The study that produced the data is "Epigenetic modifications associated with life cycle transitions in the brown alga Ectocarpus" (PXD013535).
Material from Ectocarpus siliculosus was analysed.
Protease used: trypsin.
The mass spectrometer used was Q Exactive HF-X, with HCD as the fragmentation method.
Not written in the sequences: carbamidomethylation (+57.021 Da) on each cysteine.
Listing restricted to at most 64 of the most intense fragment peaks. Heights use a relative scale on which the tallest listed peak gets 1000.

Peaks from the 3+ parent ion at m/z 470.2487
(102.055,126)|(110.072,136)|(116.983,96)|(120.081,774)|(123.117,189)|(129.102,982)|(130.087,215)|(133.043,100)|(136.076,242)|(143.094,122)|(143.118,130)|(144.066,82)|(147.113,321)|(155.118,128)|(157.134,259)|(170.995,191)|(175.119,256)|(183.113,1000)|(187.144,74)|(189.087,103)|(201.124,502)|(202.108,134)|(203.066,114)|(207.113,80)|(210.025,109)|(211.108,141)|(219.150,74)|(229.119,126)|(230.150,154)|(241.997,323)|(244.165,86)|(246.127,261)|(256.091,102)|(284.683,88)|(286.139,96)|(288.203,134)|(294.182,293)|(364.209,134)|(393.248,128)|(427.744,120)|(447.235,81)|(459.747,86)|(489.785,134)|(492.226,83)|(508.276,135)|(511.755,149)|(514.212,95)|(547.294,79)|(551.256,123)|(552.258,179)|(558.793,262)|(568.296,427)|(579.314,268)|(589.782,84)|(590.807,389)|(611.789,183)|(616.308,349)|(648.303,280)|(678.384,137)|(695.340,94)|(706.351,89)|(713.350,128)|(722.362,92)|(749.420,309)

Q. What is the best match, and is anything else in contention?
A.
#1 EVSDTKAVADVFK 0.99

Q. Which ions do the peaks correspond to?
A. {"a1": 102.055, "imm F": 120.081, "y1-H2O": 129.102, "y1-NH3": 130.087, "y1": 147.113, "a2": 201.124, "b2-H2O": 211.108, "b2": 229.119, "y4-NH3²⁺": 246.127, "internal VAD": 286.139, "y2": 294.182, "y3": 393.248, "y9²⁺": 489.785, "y4": 508.276, "b5-H2O": 514.212, "y10²⁺": 547.294, "y5": 579.314, "y6": 678.384, "b7-H2O": 713.350, "y7": 749.420}